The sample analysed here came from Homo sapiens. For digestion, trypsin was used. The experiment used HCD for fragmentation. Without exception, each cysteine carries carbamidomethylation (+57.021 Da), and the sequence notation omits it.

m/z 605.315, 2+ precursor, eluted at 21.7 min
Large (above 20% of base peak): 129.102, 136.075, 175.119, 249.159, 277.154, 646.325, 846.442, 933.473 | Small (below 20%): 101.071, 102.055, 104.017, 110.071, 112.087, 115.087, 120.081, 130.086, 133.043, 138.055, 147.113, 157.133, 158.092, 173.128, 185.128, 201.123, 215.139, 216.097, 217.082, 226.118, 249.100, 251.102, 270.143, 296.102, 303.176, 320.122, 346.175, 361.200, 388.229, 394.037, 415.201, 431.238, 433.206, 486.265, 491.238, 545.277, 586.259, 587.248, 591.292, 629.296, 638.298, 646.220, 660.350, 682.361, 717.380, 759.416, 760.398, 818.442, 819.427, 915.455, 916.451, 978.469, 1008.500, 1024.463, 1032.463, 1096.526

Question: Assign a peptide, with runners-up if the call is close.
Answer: LYSSITNQQR
Posterior probability: 99%
Could also be: -

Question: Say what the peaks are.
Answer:
imm. Q: 101.071
imm. R-NH3: 112.087
imm. Y: 136.075
y1-NH3: 158.092
int. SI-CO: 173.128
y1: 175.119
int. SI: 201.123
int. IT: 215.139
int. TN: 216.097
a2: 249.159
int. YS: 251.102
b2: 277.154
y2: 303.176
b3-H2O: 346.175
y3: 431.238
b4-H2O: 433.206
y4: 545.277
y5-NH3: 629.296
y5: 646.325
y6: 759.416
y7: 846.442
y8-H2O: 915.455
y8-NH3: 916.451
y8: 933.473
y9: 1096.526

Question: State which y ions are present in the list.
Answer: y1, y2, y3, y4, y5, y6, y7, y8 and y9.

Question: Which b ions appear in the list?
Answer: b2.